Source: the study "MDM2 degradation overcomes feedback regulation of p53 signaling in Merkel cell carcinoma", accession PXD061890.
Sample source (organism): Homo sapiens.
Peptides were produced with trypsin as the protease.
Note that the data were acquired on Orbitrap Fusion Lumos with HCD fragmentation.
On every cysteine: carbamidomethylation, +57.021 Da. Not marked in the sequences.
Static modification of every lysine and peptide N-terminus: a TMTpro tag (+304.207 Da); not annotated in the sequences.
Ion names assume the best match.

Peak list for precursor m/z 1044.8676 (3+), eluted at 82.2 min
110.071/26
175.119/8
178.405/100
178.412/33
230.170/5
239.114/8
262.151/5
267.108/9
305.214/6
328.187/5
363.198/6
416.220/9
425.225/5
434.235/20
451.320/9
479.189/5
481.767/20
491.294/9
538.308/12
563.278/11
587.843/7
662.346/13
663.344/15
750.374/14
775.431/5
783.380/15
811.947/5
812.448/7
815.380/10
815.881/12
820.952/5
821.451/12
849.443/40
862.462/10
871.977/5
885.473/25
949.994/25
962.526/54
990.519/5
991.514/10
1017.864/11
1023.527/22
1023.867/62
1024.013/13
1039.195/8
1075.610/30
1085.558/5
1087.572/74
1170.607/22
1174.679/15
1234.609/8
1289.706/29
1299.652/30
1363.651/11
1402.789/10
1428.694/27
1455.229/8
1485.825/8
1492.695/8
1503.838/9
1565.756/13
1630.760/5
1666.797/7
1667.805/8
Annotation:
| m/z | ion |
|---|---|
| 175.119 | y1 +R |
| 262.151 | y2 +S |
| 363.198 | y3 +T |
| 434.235 | y4 +A |
| 563.278 | y5 +E |
| 662.346 | y6 +V |
| 775.431 | y7 +I |
| 862.462 | y8 +S |
| 990.519 | y9 +Q |
| 1087.572 | y10 +P |
| 1234.609 | y11 +M[+15.9949] |
| 1363.651 | y12 +E |
| 1492.695 | y13 +E |
| 815.380 | y14(2+) +H |
| 491.294 | b1 +W |
| 663.344 | b3 +GD |
| 750.374 | b4 +S |
| 849.443 | b5 +V |
| 962.526 | b6 +L |
| 1075.610 | b7 +L |
| 1174.679 | b8 +V |
| 1289.706 | b9 +D |
| 1402.789 | b10 +L |
| 1503.838 | b11 +T |
| 820.952 | b12(2+) +H |
| 885.473 | b13(2+) +E |
| 949.994 | b14(2+) +E |
| 1170.607 | y11-CH4SO |
| 1299.652 | y12-CH4SO |
| 1428.694 | y13-CH4SO |
| 1565.756 | y14-CH4SO |
| 783.380 | y14-CH4SO(2+) |
| 1666.797 | y15-CH4SO |
| 1485.825 | b11-H2O |
| 811.947 | b12-H2O(2+) |
| 821.451 | a5 |
| 1023.527 | precursor-CH4SO(3+) |
| 1039.195 | precursor-NH3(3+) |
| 239.114 | internal TH |
| 267.108 | internal HE |
| 328.187 | internal LVD |
| 110.071 | Imm-H |
| 305.214 | whole tag |
| 812.448 | b12-H2O(2+) iso1 |
| 815.881 | y14(2+) iso1 |
| 1023.867 | precursor-CH4SO(3+) iso1 |
| 1667.805 | y15-CH4SO iso1 |
Assignment: WGDSVLLVDLTHEEM[+15.9949]PQSIVEATSR (99%)
PTMs: oxidation on M15
Chemical formula: C130[13C]7H219N33[15N]2O46S
Precursor mass error: +1.3 ppm
Intensity explained: 75%
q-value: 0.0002
Source protein: Large ribosomal subunit protein uL4m (MRPL4, Q9BYD3)
Location: 212-236
Protein's organism: Homo sapiens
Neutral mass: 3131.581 Da